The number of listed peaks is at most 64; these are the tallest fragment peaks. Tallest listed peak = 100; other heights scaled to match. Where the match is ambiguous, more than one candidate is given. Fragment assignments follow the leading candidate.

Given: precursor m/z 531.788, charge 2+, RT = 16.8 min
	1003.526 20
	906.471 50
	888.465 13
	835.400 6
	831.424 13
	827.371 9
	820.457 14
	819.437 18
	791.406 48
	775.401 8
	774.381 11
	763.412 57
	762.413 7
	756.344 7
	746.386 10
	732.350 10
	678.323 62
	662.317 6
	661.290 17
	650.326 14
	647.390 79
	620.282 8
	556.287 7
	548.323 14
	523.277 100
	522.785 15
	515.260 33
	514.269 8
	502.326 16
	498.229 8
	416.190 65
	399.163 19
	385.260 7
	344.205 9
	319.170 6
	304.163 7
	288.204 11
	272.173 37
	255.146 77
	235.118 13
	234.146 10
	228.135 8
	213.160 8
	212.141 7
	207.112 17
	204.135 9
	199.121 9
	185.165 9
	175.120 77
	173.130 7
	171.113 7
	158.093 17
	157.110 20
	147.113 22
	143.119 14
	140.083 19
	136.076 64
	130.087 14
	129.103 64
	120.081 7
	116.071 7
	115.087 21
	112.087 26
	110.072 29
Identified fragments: y1 +R = 175.12 | y2 +P = 272.17 | y3 +I = 385.26 | y4 +Y = 548.32 | y5 +V = 647.39 | y6 +D = 762.41 | y7 +G = 819.44 | y8 +S = 906.47 | b4 = 416.19 | b5 +V = 515.26 | b6 +Y = 678.32 | b7 +I = 791.41 | b8 +P = 888.47 | y1-18 = 157.11 | y1-17 = 158.09 | y2-17 = 255.15 | b4-17 = 399.16 | b5-17 = 498.23 | b7-17 = 774.38 | a6 = 650.33 | a7 = 763.41 | parent-18(2+) = 522.79 | parent-17(2+) = 523.28 | imm(R-17) = 112.09 | imm(Y) = 136.08
Peptide matches:
1. RSGDVYIPR - confident, 99%
Modifications: none
Molecular formula: C46H75N15O14
Calculated monoisotopic mass: 1061.5618 Da
Bonds covered: 8 of 8

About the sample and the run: Digestion protease: trypsin. Peptide fragmentation: HCD.